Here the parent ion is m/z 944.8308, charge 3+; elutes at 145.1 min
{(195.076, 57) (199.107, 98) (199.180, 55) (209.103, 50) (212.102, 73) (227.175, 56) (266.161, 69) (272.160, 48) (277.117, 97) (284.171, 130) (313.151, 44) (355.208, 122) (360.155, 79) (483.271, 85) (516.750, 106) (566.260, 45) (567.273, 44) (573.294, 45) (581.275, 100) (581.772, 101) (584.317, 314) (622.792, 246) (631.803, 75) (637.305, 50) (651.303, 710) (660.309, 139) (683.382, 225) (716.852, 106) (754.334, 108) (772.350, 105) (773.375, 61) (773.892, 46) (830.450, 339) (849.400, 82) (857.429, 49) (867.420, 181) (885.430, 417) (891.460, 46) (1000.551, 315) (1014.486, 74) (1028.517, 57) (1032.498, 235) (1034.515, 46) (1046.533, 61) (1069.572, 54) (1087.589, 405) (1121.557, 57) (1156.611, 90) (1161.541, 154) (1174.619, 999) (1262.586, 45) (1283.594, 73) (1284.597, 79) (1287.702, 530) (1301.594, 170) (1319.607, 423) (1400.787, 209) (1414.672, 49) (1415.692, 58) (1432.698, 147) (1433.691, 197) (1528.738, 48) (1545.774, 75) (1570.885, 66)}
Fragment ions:
199.11 → b2
199.18 → int(LL-CO)
209.10 → int(AH)
212.10 → int(NP)
227.18 → int(LL)
266.16 → y2-H2O
272.16 → int(TGL)
277.12 → int(FE)
284.17 → y2
313.15 → b3
355.21 → y3
483.27 → y4
566.26 → b6-H2O
584.32 → y5
683.38 → y6
754.33 → b8-H2O
772.35 → b8
830.45 → y7
857.43 → a9
867.42 → b9-H2O
885.43 → b9
1000.55 → y9
1014.49 → b10-H2O
1032.50 → b10
1069.57 → y10-H2O
1087.59 → y10
1156.61 → y11-H2O
1161.54 → b11
1174.62 → y11
1262.59 → b12
1287.70 → y12
1301.59 → b13-H2O
1319.61 → b13
1400.79 → y13
1414.67 → b14-H2O
1432.70 → b14
1433.69 → b14 iso1
1528.74 → b15-NH3
1545.77 → b15
1570.89 → y15
What it could be: {"PTNPSSTSLFETGLLISSGLFVTQAHK": "55%", "TPNPSSTSLFETGLLISSGLFVTQAHK": "20%", "anything else": "25%"}
Observed mass: 2831.471 Da

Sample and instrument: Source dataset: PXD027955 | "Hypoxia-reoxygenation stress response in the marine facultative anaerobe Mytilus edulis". organism=Mytilus edulis. Sample details: material: digestive gland mitochondria; extract: phosphoprotein enrichment; treatment: normoxic control. The peptides come from proteins digested with trypsin. Data were collected on Q Exactive.